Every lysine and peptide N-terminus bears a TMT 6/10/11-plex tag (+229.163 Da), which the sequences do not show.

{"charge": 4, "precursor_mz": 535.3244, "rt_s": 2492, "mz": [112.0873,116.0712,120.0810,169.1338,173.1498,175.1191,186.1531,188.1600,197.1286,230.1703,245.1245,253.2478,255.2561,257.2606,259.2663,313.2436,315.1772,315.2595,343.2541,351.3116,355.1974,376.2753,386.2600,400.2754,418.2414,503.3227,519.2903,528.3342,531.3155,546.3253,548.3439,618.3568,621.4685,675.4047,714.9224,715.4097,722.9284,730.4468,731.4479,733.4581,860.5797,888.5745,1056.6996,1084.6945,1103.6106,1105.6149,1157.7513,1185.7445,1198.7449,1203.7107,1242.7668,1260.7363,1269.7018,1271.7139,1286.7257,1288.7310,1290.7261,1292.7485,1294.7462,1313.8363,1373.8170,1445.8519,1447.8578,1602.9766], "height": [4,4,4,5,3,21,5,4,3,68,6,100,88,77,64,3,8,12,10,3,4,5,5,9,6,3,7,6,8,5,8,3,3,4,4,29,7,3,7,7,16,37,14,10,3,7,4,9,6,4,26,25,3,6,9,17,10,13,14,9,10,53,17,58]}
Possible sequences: {"LGGAFAPKPSSGPHK": 0.90}
Calculated monoisotopic mass: 2137.2616 Da
Error: +3.2 ppm
Explained intensity: 17%
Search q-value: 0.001
Neutral mass: 2137.268 Da
Marked peaks:
376.28,y1
343.25,b1
400.28,b2
528.33,b4
675.40,b5
1445.85,y10-H2O
315.26,a1
120.08,imm(F)
230.17,intact tag
Further peaks fit a co-eluting peptide: LGMKPVTGVSR [z=3] - y1 175.12, y4 418.24, y5 519.29, b3 531.32, y6 618.36, y7 715.41, b4 888.57, b6 1084.69, b7 1185.74, y9 1203.71, b8 1242.77, y10 1260.74

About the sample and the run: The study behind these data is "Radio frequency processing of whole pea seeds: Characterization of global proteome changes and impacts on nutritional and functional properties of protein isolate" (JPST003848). Origin (species): Lathyrus oleraceus subsp. oleraceus. Experimental condition: material: seed protein isolate. Enzyme: trypsin. The mass spectrometer used for acquisition was Q Exactive.